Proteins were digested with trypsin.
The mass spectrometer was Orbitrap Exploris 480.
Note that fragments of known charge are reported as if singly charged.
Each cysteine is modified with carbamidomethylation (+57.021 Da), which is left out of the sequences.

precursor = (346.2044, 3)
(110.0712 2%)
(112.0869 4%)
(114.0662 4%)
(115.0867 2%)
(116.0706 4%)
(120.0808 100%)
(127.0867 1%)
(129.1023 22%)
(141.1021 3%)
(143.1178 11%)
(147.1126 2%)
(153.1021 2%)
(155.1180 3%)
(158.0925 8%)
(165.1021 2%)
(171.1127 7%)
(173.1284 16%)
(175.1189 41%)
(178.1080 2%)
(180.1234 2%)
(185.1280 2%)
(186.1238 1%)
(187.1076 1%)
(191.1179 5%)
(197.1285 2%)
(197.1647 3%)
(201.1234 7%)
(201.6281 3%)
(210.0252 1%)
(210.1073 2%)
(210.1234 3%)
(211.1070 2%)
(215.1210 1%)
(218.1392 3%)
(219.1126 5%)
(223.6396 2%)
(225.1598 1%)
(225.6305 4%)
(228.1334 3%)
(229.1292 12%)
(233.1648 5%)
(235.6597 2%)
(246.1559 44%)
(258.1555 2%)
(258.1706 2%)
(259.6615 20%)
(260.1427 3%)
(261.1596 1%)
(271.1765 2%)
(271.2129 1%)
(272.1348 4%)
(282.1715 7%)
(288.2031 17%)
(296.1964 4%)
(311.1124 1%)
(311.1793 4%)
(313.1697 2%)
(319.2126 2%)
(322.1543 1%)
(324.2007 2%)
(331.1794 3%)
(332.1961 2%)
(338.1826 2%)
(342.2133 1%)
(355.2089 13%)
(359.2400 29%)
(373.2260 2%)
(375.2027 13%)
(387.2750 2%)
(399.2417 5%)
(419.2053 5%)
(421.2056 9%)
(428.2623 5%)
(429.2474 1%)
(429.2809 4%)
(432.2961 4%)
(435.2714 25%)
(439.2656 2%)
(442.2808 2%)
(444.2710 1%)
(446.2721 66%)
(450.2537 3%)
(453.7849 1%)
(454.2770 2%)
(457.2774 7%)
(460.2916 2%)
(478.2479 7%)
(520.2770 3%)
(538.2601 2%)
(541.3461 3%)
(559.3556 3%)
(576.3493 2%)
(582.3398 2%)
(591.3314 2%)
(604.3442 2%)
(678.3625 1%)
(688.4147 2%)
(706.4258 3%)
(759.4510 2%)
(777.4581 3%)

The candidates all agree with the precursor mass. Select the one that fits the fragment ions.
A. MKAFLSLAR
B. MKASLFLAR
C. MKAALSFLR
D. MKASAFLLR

A, that is, MKAFLSLAR. b and y ions that find a matching peak: 14 for A, 9 for B, 10 for C and 7 for D.

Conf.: firm
Peak annotations:
- 112.09: Imm-R-NH3
- 120.08: Imm-F
- 158.09: y(1)-NH3
- 173.13: int. LS-CO
- 175.12: y(1)
- 180.12: y(3)²⁺
- 185.13: int. LA
- 191.12: int. AF-CO
- 201.12: int. LS
- 219.11: int. AF
- 223.64: y(4)²⁺
- 229.13: y(2)-NH3
- 233.16: int. FL-CO
- 246.16: y(2)
- 260.14: b(2)
- 261.16: int. FL
- 271.18: y(5)-H2O²⁺
- 313.17: b(3)-H2O
- 331.18: b(3)
- 332.20: int. AFL
- 342.21: y(3)-NH3
- 359.24: y(3)
- 428.26: y(4)-H2O
- 429.25: y(4)-NH3
- 446.27: y(4)
- 450.25: a(4)
- 460.29: int. KAFL
- 478.25: b(4)
- 541.35: y(5)-H2O
- 559.36: y(5)
- 591.33: b(5)
- 678.36: b(6)
- 688.41: y(6)-H2O
- 706.43: y(6)
- 759.45: y(7)-H2O
- 777.46: y(7)